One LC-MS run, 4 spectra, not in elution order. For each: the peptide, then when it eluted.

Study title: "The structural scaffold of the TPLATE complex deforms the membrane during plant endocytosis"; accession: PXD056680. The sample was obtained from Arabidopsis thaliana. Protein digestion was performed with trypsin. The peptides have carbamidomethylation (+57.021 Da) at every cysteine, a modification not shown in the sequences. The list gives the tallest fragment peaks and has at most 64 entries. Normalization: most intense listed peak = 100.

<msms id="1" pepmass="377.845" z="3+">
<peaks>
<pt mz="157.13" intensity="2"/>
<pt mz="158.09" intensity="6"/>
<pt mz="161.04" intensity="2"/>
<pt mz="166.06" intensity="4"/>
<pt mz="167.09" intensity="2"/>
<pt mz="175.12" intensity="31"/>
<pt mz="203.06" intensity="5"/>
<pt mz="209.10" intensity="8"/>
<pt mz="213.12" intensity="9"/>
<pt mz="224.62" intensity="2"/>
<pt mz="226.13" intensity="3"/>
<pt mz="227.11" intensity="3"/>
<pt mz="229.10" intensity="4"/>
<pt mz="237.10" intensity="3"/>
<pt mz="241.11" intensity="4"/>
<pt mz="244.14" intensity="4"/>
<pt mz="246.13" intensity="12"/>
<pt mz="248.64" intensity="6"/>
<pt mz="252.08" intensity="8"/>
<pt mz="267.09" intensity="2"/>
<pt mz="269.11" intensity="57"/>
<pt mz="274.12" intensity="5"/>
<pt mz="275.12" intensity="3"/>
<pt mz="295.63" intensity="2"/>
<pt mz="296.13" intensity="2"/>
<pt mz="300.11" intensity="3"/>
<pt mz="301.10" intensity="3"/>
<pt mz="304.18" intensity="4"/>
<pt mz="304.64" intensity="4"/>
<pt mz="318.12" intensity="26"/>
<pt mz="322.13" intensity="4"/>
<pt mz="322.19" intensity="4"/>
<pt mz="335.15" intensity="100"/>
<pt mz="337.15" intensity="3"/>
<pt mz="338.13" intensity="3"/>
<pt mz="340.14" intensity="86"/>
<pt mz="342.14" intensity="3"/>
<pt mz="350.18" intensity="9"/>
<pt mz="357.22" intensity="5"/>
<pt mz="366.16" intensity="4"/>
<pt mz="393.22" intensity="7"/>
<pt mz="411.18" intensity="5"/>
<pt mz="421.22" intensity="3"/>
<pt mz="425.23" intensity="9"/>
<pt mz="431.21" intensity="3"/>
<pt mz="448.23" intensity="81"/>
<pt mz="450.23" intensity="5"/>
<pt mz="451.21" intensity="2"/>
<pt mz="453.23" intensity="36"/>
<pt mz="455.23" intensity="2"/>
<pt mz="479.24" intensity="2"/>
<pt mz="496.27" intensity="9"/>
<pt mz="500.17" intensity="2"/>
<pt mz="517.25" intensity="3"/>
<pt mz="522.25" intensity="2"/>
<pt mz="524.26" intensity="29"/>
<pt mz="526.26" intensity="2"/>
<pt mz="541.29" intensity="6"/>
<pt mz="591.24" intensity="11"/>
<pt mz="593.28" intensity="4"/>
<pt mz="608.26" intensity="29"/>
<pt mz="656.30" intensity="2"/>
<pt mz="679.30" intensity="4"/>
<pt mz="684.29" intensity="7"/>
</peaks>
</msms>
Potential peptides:
1) MHALACICR, probability 99%
Ion assignments: {"y1": 175.12, "y2": 335.15, "y3": 448.23, "y3++": 224.62, "y4": 608.26, "y4++": 304.64, "y5": 679.30, "b2": 269.11, "b3": 340.14, "b4": 453.23, "b4++": 227.11, "b5": 524.26, "b6": 684.29, "y1-NH3": 158.09, "y2-NH3": 318.12, "y3-NH3": 431.21, "y4-NH3": 591.24, "b3-H2O": 322.13, "a2": 241.11, "a4": 425.23, "a5": 496.27, "a6": 656.30, "HA internal": 209.10, "CI-CO internal": 246.13, "CI internal": 274.12, "HAL internal": 322.19, "HALA internal": 393.22}
Elution time: 24.4 minutes

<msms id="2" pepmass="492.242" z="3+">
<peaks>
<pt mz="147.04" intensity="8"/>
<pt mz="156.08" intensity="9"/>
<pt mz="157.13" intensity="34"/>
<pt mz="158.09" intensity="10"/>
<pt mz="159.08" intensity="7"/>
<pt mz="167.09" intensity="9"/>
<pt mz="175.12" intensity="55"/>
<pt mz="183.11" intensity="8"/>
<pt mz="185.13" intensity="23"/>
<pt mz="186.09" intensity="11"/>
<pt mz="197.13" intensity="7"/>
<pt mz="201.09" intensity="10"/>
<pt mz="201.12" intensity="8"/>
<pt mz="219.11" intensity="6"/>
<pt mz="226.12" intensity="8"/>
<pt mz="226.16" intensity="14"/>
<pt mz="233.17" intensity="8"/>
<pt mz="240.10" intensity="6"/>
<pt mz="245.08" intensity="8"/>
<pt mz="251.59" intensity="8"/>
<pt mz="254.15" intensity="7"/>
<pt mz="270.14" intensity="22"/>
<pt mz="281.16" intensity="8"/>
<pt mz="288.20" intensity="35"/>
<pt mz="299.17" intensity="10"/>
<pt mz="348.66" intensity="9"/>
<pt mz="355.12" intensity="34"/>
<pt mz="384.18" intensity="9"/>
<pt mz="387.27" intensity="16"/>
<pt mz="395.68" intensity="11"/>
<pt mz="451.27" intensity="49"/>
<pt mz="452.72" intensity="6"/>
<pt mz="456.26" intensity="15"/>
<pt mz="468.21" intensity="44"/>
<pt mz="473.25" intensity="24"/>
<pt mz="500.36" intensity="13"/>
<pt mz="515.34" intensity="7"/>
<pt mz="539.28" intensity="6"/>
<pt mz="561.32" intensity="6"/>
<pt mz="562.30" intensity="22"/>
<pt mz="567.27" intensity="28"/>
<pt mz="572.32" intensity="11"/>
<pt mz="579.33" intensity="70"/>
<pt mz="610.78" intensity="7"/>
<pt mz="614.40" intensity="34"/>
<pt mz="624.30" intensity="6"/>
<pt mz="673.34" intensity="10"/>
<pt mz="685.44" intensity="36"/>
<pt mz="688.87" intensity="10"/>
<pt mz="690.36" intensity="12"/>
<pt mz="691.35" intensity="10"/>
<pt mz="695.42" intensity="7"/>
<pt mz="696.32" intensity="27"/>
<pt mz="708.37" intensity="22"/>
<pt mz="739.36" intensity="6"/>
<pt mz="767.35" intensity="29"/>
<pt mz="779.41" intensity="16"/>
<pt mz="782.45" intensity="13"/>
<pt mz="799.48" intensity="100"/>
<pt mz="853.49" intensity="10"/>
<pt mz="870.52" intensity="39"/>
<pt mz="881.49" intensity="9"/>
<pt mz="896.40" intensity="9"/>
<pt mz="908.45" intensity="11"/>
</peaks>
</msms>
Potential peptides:
1) CGHLVEAEQYIR, probability 99%
Ion assignments: {"y1": 175.12, "y2": 288.20, "y3": 451.27, "y4": 579.33, "y5": 708.37, "y6": 779.41, "y7": 908.45, "b3": 355.12, "b4": 468.21, "b5": 567.27, "b6": 696.32, "b6++": 348.66, "b7": 767.35, "b7++": 384.18, "b8": 896.40, "y1-NH3": 158.09, "y4-NH3": 562.30, "y5-H2O": 690.36, "y5-NH3": 691.35, "a5": 539.28, "a7": 739.36, "EA internal": 201.09}
Elution time: 34.9 minutes

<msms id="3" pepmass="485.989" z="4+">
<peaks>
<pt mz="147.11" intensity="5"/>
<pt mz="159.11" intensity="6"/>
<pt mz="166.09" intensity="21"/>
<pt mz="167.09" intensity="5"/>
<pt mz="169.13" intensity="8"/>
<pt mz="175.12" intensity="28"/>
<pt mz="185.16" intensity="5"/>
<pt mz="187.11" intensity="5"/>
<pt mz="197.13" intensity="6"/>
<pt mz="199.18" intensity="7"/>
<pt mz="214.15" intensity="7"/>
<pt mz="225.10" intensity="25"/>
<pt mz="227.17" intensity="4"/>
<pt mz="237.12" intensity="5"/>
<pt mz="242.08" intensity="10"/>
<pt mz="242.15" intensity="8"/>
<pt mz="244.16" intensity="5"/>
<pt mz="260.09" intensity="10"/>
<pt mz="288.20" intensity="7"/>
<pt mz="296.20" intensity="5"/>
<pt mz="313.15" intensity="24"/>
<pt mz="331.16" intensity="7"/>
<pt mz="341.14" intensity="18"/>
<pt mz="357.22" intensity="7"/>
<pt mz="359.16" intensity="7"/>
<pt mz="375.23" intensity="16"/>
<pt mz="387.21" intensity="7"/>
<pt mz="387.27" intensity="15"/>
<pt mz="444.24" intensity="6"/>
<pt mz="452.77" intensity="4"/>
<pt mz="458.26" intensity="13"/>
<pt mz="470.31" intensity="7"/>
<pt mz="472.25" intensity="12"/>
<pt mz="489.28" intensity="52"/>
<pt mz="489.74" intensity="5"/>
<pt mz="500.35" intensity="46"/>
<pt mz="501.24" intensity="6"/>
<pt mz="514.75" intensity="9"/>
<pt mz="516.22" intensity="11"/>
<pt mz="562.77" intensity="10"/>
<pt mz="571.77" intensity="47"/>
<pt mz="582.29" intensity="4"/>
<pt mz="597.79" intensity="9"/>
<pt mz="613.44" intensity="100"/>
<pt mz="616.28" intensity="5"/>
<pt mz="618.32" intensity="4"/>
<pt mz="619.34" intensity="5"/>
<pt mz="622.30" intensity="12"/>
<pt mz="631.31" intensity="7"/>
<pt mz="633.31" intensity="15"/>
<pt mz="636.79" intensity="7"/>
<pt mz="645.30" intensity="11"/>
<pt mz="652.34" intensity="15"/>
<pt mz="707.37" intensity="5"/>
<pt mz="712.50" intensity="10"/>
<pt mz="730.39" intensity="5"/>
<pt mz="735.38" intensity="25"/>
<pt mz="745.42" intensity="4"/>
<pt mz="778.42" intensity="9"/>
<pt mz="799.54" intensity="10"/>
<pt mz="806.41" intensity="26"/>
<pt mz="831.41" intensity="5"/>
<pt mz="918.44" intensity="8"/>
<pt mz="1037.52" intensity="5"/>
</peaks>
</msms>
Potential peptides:
1) SHSGFLDRQNFYNSLR, probability 99%
Ion assignments: {"y1": 175.12, "y2": 288.20, "y3": 375.23, "y4": 489.28, "y5": 652.34, "b2": 225.10, "b5": 516.22, "b9++": 514.75, "b10++": 571.77, "b11++": 645.30, "y3-H2O": 357.22, "y4-NH3": 472.25, "y15-H2O++": 918.44, "b10-H2O++": 562.77, "b11-NH3++": 636.79}
Elution time: 55.3 minutes

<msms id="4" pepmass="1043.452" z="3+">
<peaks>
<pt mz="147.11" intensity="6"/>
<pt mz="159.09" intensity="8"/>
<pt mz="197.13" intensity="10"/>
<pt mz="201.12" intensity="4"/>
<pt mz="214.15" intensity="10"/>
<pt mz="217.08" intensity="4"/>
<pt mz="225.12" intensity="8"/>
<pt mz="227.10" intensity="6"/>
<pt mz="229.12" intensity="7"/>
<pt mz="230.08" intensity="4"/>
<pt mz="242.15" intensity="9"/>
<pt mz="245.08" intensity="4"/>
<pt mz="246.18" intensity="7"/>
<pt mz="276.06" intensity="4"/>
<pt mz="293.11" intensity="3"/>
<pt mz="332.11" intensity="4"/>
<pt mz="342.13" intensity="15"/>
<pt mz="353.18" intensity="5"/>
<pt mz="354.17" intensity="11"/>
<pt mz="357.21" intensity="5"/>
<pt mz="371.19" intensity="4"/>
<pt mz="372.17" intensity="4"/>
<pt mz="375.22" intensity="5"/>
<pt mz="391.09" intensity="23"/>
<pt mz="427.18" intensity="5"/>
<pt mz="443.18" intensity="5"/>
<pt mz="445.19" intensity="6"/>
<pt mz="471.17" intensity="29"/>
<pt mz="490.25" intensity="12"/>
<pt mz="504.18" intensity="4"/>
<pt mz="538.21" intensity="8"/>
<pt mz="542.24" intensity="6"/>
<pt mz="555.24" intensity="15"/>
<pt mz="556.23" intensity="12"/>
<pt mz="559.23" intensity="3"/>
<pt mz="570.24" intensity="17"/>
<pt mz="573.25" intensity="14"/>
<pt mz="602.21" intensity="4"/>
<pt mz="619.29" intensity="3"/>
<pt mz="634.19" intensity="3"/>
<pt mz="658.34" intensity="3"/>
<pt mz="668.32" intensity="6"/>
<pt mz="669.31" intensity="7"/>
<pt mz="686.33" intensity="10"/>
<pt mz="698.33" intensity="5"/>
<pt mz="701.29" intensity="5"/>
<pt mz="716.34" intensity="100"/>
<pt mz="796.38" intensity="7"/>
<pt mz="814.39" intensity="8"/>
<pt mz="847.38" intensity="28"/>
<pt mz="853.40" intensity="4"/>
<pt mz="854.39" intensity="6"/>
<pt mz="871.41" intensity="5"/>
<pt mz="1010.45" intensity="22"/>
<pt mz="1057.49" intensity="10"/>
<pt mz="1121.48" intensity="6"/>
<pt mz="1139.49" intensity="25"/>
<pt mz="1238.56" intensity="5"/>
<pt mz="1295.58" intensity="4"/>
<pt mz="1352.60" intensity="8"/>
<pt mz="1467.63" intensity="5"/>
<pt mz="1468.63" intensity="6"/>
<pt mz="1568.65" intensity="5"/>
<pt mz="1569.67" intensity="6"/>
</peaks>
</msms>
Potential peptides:
1) QIESDIQGWCDDLTDGGVEYMPEDEVK, probability 99%
Ion assignments: {"y1": 147.11, "y2": 246.18, "y3": 375.22, "y4": 490.25, "y5": 619.29, "y6": 716.34, "y7": 847.38, "y8": 1010.45, "y9": 1139.49, "y10": 1238.56, "y11": 1295.58, "y12": 1352.60, "y13": 1467.63, "b2": 242.15, "b3": 371.19, "b5": 573.25, "b6": 686.33, "b7": 814.39, "b8": 871.41, "b9": 1057.49, "y3-H2O": 357.21, "y6-H2O": 698.33, "y9-H2O": 1121.48, "b2-NH3": 225.12, "b3-H2O": 353.18, "b3-NH3": 354.17, "b5-H2O": 555.24, "b6-H2O": 668.32, "b7-H2O": 796.38, "b8-H2O": 853.40, "b8-NH3": 854.39, "a2": 214.15, "a6": 658.34, "DI-CO internal": 201.12, "ES internal": 217.08, "PE internal": 227.10, "DI internal": 229.12, "DGG internal": 230.08, "ED internal": 245.08, "CD internal": 276.06, "EY internal": 293.11, "ESD internal": 332.11, "PED internal": 342.13, "QGW internal": 372.17, "CDD internal": 391.09, "IESD internal": 445.19, "PEDE internal": 471.17, "CDDL internal": 504.18, "PEDEV internal": 570.24, "imm(W)": 159.09, "y13 isotope": 1468.63}
Elution time: 135.7 minutes